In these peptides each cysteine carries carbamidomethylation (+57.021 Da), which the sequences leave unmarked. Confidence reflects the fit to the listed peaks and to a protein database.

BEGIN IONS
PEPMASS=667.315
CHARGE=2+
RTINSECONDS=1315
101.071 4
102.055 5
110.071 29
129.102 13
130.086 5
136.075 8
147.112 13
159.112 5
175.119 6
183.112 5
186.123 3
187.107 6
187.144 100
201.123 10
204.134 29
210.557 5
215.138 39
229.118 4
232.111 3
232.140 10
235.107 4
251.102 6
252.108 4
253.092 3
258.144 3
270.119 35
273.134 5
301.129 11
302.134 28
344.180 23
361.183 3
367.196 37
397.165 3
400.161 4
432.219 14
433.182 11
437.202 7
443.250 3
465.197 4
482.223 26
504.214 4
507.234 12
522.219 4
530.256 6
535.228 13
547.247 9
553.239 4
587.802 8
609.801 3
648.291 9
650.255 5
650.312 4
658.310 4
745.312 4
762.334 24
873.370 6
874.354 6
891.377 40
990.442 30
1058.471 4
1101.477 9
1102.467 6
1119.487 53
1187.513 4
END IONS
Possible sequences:
1. TIEVENTDAEGR [near certain]
Monoisotopic mass: 1332.6157 Da; Protein match: Cytosol aminopeptidase (LOC116296827, A0A6P8I6X4); Observed mass: 1332.615 Da
Peak labels:
y(1): 175.119
y(2): 232.140
y(3): 361.183
y(4): 432.219
y(5): 547.247
y(6): 648.291
y(7): 762.334
y(8): 891.377
y(9): 990.442
y(10): 1119.487
b(2): 215.138
b(3): 344.180
b(4): 443.250
y(7)-NH3: 745.312
y(8)-H2O: 873.370
y(8)-NH3: 874.354
y(10)-H2O: 1101.477
y(10)-NH3: 1102.467
a(2): 187.144
prec-H2O²⁺: 658.310
internal EV-CO: 201.123
internal EV: 229.118
Imm-E: 102.055

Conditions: Sample source (organism): Actinia fragacea. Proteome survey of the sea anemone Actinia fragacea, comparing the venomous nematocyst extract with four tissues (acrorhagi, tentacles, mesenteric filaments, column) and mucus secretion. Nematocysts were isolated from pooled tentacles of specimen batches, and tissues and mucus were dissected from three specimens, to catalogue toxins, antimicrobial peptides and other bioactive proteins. Experimental condition: material: nematocysts; extract: SDT buffer protein extract, trypsin digest. The sample was digested using trypsin. Measured on Q Exactive HF.